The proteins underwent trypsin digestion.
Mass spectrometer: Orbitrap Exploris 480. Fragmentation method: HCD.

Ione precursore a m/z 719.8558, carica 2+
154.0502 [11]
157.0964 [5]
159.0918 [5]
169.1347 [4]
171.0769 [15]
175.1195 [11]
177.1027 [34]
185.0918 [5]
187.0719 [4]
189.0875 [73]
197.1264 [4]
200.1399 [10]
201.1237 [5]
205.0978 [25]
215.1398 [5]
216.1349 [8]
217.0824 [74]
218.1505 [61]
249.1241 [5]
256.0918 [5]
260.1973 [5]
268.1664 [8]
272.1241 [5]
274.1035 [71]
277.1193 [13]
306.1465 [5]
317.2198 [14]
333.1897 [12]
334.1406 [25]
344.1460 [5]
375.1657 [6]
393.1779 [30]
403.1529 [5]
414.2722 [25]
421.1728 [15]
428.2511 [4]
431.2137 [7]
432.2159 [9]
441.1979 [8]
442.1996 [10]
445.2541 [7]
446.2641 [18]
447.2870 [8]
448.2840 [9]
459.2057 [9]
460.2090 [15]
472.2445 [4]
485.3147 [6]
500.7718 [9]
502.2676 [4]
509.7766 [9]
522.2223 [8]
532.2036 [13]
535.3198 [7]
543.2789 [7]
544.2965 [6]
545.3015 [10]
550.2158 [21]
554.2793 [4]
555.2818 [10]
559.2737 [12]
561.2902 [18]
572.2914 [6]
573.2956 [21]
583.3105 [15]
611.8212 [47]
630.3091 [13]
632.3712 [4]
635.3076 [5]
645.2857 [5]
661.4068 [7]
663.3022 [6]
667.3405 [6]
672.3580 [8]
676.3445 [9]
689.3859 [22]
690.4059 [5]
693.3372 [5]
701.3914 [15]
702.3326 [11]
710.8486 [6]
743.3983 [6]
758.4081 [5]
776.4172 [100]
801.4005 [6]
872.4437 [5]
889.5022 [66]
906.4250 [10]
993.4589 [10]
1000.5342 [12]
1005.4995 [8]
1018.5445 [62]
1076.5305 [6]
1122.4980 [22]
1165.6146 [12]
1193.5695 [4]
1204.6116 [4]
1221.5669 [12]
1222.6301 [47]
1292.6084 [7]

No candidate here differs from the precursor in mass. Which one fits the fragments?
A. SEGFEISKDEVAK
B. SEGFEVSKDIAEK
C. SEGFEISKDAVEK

A
Matched ions (b and y): 24 for A, 14 for B and 20 for C.

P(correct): 0.99
What each peak is:
177.1027: internal GF-CO
187.0719: internal EG
189.0875: a2
200.1399: y2-H2O
201.1237: y2-NH3
205.0978: internal GF
216.1349: internal SK
217.0824: b2
218.1505: y2
249.1241: internal FE-CO
256.0918: b3-H2O
274.1035: b3
277.1193: internal FE
317.2198: y3
334.1406: internal EGF
344.1460: internal DEV
393.1779: a4
421.1728: b4
428.2511: y4-H2O
445.2541: y8²⁺
446.2641: y4
460.2090: internal SKDE
472.2445: internal KDEV
500.7718: y9-H2O²⁺
509.7766: y9²⁺
522.2223: a5
532.2036: b5-H2O
543.2789: y5-H2O
550.2158: b5
561.2902: y5
583.3105: y10²⁺
611.8212: y11²⁺
635.3076: a6
645.2857: b6-H2O
663.3022: b6
667.3405: y12-H2O²⁺
672.3580: y6-NH3
676.3445: y12²⁺
689.3859: y6
710.8486: parent-H2O²⁺
758.4081: y7-H2O
776.4172: y7
889.5022: y8
993.4589: b9
1000.5342: y9-H2O
1018.5445: y9
1122.4980: b10
1165.6146: y10
1193.5695: a11
1221.5669: b11
1222.6301: y11
1292.6084: b12